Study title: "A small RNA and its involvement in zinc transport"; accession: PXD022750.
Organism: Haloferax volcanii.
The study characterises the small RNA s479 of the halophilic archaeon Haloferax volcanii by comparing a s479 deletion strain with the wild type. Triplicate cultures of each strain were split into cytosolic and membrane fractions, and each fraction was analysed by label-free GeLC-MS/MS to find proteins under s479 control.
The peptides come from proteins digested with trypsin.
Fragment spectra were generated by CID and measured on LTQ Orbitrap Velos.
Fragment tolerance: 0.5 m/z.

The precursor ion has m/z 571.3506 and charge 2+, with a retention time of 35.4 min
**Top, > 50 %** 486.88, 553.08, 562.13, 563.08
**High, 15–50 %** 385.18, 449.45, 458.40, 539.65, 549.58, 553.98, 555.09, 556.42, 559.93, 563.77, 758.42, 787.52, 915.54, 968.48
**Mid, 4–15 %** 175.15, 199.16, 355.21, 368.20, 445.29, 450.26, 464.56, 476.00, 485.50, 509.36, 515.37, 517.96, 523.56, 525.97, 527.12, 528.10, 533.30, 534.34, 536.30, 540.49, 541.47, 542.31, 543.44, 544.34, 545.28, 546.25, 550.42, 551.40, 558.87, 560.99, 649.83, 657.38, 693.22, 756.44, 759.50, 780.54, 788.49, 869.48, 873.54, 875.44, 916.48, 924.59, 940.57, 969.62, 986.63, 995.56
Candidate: LIQTLQQVAK - 95%
Modified residues: none
Molecular formula: C51H92N14O15
Precursor error: -0.0 ppm
Intensity explained: 18%
Backbone bonds with an ion: 5 of 9
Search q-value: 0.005
Taxon: Haloferax volcanii
Precursor neutral mass: 1140.687 Da
Fragment matches: 199.16 a2 | 355.21 b3 | 445.29 y4 | 458.40 y8++ | 551.40 b5-H2O | 562.13 prec-H2O++ | 787.52 y7 | 788.49 y7 M+1 | 915.54 y8 | 916.48 y8 M+1 | 924.59 b8 | 995.56 b9